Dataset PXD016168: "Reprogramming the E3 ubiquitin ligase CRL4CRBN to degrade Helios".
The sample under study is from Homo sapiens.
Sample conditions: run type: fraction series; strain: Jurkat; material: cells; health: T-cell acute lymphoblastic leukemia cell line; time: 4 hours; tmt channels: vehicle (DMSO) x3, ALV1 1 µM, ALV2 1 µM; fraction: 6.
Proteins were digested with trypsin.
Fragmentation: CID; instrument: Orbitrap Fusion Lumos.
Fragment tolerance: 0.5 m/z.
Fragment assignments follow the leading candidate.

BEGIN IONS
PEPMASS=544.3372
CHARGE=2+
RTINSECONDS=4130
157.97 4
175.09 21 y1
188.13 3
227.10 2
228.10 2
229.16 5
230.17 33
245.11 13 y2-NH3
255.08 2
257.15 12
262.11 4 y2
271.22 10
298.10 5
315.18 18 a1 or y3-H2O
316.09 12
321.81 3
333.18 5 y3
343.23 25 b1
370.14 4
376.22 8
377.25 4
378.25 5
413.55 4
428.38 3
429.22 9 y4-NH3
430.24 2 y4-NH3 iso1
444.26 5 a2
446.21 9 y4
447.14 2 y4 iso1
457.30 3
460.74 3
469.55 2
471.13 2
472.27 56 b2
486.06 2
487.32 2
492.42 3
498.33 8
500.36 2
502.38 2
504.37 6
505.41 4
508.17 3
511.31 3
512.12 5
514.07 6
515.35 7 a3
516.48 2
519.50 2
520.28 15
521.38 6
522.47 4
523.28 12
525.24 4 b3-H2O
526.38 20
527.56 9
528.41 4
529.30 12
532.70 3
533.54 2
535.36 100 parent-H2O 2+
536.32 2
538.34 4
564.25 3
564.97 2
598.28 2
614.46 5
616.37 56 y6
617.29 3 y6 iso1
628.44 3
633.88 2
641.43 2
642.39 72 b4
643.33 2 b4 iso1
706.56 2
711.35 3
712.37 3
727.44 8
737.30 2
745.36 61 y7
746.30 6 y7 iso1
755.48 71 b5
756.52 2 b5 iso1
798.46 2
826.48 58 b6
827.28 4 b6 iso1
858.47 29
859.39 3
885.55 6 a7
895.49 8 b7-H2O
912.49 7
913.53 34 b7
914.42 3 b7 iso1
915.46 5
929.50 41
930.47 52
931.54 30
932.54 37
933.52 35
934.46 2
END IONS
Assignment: [+229.1629]-LEAVLASR (99%)
Mods: a TMT 6/10/11-plex tag on the N-terminus
Formula: C45[13C]4H87N12[15N]O14
Calculated monoisotopic mass: 1086.6600 Da
Mass error: -0.1 ppm
Explained intensity: 55%
Backbone bonds with an ion: 6 of 7
Protein match: Nucleolar complex protein 4 homolog (NOC4L, Q9BVI4)
Protein positions: 18-25
Organism: Homo sapiens
Measured neutral mass: 1086.660 Da
Stretches of unproven order: A3-V4